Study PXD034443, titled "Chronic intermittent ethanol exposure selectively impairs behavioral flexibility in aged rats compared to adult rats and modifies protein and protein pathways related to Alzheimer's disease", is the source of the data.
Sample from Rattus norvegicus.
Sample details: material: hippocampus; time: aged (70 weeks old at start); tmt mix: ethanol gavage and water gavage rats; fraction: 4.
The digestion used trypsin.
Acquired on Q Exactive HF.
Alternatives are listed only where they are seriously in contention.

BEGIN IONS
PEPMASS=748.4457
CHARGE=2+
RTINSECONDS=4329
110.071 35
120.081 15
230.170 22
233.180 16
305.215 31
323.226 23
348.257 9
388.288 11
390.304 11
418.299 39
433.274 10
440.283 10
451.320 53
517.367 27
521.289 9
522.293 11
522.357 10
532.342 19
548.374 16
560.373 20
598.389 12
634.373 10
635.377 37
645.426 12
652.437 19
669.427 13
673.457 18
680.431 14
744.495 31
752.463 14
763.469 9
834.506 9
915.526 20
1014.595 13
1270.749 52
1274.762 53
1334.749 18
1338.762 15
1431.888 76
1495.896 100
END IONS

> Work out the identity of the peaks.
120.08 = immonium F, 305.22 = intact tag, 390.30 = a1, 418.30 = b1, 451.32 = y1, 517.37 = b2, 598.39 = y2, 652.44 = a3, 669.43 = y3, 680.43 = b3, 752.46 = y4-CH4SO, 763.47 = b4-CH4SO, 834.51 = b5-CH4SO, 915.53 = y5-CH4SO, 1014.60 = y6-CH4SO

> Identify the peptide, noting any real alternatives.
1) [TMTpro]-LVYM[Oxidation]AFK[TMTpro] (confident, 99%)

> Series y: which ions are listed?
y1, y2 and y3.